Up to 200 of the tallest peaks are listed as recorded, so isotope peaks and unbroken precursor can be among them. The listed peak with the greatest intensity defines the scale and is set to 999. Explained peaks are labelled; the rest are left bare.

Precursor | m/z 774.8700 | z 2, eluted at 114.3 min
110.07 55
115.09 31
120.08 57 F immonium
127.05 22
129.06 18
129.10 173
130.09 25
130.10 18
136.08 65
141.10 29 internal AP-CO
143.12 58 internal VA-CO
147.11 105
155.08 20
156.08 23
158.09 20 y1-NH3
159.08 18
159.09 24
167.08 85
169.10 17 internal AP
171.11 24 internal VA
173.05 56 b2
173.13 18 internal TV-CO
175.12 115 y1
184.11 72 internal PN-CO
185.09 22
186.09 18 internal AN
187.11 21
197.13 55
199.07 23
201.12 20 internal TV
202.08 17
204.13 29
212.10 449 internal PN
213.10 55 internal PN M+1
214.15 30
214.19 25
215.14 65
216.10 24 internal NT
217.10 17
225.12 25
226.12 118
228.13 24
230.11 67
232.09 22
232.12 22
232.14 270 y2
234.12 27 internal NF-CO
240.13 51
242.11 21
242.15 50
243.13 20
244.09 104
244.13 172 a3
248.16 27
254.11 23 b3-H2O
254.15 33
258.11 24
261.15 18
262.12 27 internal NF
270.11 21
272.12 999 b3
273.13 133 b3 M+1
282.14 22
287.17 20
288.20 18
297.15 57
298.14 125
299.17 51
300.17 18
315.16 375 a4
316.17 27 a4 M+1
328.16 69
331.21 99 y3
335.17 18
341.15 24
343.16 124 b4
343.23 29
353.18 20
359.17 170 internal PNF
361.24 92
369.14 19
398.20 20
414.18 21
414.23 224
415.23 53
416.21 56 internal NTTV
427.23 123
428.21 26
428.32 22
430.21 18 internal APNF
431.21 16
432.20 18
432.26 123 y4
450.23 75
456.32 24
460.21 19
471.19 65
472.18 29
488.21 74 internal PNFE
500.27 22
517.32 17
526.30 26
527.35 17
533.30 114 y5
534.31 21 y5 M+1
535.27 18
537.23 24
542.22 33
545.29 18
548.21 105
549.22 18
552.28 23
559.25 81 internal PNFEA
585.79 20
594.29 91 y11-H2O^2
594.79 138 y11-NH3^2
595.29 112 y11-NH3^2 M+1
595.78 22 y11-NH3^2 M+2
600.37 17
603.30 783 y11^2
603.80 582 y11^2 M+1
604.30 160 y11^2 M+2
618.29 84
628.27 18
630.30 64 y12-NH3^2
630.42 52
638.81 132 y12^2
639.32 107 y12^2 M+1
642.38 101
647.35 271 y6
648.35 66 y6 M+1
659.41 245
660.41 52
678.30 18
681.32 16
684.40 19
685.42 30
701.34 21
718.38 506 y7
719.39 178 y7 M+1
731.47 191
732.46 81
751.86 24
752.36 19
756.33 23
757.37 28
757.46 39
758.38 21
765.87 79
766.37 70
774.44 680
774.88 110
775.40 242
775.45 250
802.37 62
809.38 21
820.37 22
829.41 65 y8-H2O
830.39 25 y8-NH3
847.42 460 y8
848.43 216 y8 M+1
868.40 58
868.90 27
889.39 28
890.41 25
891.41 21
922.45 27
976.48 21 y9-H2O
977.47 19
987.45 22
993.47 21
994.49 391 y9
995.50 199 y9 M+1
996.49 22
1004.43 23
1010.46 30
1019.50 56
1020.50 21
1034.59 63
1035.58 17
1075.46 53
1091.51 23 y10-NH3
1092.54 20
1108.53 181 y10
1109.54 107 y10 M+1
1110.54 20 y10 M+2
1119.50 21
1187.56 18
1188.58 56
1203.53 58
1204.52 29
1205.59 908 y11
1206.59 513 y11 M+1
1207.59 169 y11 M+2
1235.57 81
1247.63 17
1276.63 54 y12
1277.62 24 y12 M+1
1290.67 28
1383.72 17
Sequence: GDVAPNFEANTTVGR selected as M+1 (confidence 0.90)
Elemental formula: C65H102N20O24 | Share of listed intensity explained: 61% | Backbone bonds with an ion: 13 of 14 | Protein match: Peroxiredoxin-6 (PRDX6, P30041) | Protein positions: 8-22 | Taxon: Homo sapiens

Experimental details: Biological source: Homo sapiens. Sample conditions: material: glioblastoma cell line cells. The spectra were recorded with HCD fragmentation.